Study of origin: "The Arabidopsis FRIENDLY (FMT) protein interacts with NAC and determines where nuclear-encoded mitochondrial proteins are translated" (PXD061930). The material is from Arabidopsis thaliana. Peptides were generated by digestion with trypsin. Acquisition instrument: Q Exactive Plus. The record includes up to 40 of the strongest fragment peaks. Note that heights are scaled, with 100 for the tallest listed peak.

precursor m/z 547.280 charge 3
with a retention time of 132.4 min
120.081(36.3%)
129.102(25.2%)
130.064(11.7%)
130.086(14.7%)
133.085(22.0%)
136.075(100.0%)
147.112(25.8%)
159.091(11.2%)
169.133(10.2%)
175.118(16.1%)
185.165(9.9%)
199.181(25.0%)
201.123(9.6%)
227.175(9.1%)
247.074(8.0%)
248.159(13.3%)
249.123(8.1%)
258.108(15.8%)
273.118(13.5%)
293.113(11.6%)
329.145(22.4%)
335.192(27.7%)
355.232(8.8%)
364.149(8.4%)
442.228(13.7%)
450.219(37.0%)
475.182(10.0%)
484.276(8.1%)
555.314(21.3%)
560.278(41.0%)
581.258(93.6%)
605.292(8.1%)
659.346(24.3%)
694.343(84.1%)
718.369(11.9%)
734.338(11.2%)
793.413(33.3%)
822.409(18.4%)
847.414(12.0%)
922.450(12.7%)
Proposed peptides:
1) LIQEAYEVLMDSTK 0.99
Share of listed intensity explained: 71% | Bonds covered: 12 of 13 | Precursor neutral mass: 1638.818 Da
Ions assigned: Imm-Y (136.075); y5 (581.258); y6 (694.343); y4 (450.219); y7 (793.413); y3 (335.192); y1 (147.112); y1-H2O (129.102); a2 (199.181); int(QEA) (329.145); b5 (555.314); int(QE) (258.108); y1-NH3 (130.086); int(IQEA) (442.228); y2 (248.159); y8 (922.450); b7 (847.414); b6 (718.369); int(YE) (293.113); b2 (227.175); b3 (355.232); int(EAY) (364.149); b4 (484.276); int(MD) (247.074)